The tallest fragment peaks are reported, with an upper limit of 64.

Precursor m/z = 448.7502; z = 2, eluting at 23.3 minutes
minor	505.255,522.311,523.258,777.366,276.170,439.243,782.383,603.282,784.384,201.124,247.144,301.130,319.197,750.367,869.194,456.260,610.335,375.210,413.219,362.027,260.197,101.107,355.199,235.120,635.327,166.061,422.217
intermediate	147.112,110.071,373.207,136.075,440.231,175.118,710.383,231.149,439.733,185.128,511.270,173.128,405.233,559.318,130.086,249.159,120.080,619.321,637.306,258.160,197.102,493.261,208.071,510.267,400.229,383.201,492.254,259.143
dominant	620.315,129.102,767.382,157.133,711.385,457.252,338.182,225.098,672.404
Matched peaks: y1 +K (147.112), y2 +I (260.197), y5 +NAN (559.318), y6 +L (672.404), y7 2+ +H (405.233), b2 +SH (225.098), b3 +L (338.182), b5 +NA (523.258), b6 +N (637.306), y1-H2O (129.102), y1-NH3 (130.086), b5-H2O (505.255), a2 (197.102), immonium K (101.107), immonium H (110.071)
Sequences that fit:
  SHLNANIK, near certain, 99%
Elemental formula: C38H65N13O12; Calculated monoisotopic mass: 895.4876 Da; Error: -1.9 ppm; Bond coverage: 6 of 7; Protein: NADH dehydrogenase [ubiquinone] 1 alpha subcomplex subunit 9, mitochondrial (NDUFA9, Q16795); Protein positions: 168-175; Taxon: Homo sapiens; Neutral mass: 895.486 Da; Termini: one end was not made by the enzyme; Order not shown by the fragments: N4-A5

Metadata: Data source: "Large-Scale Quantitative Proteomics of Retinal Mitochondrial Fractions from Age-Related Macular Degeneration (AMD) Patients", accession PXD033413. Species: Homo sapiens. Recorded for this sample: material: retinal pigment epithelium, organelle-enriched fraction; clinical group: early AMD (Minnesota Grading System stage 2). For digestion, trypsin was used. The peptides were measured on Orbitrap Fusion Lumos.